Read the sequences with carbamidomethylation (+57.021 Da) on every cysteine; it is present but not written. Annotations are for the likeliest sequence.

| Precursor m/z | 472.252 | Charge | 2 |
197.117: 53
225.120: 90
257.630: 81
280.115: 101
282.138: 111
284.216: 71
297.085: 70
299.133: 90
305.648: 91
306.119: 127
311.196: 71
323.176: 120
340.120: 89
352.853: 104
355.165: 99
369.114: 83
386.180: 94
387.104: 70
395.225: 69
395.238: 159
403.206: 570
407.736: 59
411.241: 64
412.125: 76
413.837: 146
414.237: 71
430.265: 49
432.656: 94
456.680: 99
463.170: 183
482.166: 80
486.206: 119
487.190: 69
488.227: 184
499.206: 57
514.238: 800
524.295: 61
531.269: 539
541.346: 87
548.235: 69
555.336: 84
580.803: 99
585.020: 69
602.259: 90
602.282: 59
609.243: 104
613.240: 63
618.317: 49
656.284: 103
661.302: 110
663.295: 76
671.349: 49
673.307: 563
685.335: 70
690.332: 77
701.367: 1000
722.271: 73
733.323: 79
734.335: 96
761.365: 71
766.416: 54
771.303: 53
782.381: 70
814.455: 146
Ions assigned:
y4	403.206
y5 +Q	531.269
y7 +GL	701.367
y8 +L	814.455
y8(2+)	407.736
y4-NH3	386.180
y5-NH3	514.238
b2-H2O	225.120
b4-H2O	395.225
Assignment: ELGLQGNGR
ID confidence: 99%
Mods: none
Monoisotopic mass: 942.4883 Da
Explained intensity: 39%
Bonds covered: 4 of 8
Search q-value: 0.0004
Taxon: Brucella abortus

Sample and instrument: The sample was obtained from Brucella abortus. The sample: material: cell lysate; extract: Strep-tag affinity pull-down of MpcA (MagStrep XT beads). Digestion: trypsin. Instrument of acquisition: timsTOF Pro.